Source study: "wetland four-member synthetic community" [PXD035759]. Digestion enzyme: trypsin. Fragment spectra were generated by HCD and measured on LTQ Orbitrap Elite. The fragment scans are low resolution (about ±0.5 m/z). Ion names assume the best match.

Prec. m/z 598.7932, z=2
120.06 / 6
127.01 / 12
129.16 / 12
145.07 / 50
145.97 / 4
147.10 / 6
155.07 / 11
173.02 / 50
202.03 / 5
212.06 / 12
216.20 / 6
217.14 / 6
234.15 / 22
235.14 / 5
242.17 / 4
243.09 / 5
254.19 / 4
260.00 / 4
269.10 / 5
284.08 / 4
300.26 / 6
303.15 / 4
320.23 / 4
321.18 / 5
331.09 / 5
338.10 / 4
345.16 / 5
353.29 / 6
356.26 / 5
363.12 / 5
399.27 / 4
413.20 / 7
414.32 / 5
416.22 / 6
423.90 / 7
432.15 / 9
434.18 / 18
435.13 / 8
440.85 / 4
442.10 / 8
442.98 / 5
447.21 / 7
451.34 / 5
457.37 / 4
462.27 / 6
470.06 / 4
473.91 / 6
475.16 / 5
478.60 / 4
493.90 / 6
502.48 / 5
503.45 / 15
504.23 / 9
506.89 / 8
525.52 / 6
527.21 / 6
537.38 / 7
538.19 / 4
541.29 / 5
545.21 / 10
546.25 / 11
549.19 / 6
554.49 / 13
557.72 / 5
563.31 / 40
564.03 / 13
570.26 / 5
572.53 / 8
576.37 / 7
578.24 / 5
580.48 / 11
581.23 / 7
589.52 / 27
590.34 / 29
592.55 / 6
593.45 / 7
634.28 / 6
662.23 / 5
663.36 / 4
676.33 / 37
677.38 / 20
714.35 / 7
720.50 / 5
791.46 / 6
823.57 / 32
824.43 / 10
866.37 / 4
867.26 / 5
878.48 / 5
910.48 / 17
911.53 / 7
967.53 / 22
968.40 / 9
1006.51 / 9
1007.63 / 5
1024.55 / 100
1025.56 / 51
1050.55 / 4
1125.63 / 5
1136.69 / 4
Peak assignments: 147.10 = y1 +K | 234.15 = y2 +S | 363.12 = y3 +E | 434.18 = y4 +A | 563.31 = y5 +E | 676.33 = y6 +I | 823.57 = y7 +F | 910.48 = y8 +S | 967.53 = y9 +G | 1024.55 = y10 +G | 1125.63 = y11 +T | 173.02 = b2 +AT | 634.28 = b7 | 1050.55 = b11 | 129.16 = y1-H2O | 216.20 = y2-H2O | 345.16 = y3-H2O | 416.22 = y4-H2O | 545.21 = y5-H2O | 546.25 = y5-NH3 | 1006.51 = y10-H2O | 554.49 = y11-H2O++ | 155.07 = b2-H2O | 212.06 = b3-H2O | 269.10 = b4-H2O | 356.26 = b5-H2O | 145.07 = a2 | 120.06 = immonium F | 677.38 = y6 iso1 | 824.43 = y7 iso1 | 911.53 = y8 iso1 | 968.40 = y9 iso1 | 1007.63 = y10-H2O iso1 | 1025.56 = y10 iso1
Hits:
* ATGGSFIEAESK: high, 99%
Modifications: none | Chemical formula: C51H81N13O20 | Mass error: -0.2 ppm | Protein match: Uncharacterized protein (Ccel_0254, B8I561) | Location: 365-376 | Observed mass: 1195.572 Da